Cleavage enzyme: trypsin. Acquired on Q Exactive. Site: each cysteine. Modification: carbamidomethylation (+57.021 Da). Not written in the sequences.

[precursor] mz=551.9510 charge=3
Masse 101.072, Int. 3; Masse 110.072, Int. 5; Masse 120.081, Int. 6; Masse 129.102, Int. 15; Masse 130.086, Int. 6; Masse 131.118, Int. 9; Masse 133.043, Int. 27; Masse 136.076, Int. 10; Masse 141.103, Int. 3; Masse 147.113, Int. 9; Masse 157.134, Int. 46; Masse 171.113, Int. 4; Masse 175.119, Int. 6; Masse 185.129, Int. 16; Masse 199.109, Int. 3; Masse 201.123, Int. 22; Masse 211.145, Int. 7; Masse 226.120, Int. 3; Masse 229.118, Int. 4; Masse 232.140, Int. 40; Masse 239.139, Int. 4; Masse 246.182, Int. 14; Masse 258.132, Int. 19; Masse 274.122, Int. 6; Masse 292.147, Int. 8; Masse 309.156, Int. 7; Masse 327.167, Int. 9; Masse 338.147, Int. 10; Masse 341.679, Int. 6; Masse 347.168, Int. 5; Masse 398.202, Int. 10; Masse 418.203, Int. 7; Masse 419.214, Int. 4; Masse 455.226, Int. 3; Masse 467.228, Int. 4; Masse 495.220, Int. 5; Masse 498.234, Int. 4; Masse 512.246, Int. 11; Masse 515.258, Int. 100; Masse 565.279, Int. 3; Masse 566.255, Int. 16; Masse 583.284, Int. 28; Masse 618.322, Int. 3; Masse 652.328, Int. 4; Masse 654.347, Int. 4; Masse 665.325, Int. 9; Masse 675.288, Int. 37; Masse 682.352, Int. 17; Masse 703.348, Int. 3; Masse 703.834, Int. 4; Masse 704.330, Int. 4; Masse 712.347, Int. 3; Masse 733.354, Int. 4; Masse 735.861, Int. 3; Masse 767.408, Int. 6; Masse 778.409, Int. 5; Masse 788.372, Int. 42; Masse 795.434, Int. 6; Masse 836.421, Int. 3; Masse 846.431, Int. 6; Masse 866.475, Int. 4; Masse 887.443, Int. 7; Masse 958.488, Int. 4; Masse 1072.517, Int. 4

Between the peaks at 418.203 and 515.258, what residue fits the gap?
Difference 97.055, in line with proline (P) (residue mass 97.053).

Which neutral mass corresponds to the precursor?
It comes to 1652.831 Da, via (m/z − 1.00728) × 3.

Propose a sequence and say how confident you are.
- AIPTQANAVLCPADGR [firm]

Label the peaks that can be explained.
imm. Q	101.072
imm. C(cam)	133.043
a2	157.134
int AV	171.113
y1	175.119
b2	185.129
int PT	199.109
int IP	211.145
y2	232.140
y5 2+	258.132
int LC	274.122
int PTQ-H2O	309.156
int PTQ	327.167
y6 2+	338.147
y3	347.168
int PTQA	398.202
y4	418.203
y5-NH3	498.234
int PTQAN	512.246
y5	515.258
int PTQANA	583.284
y6	675.288
b8	767.408
y7	788.372
b9	866.475
y8	887.443
y9	958.488
y10	1072.517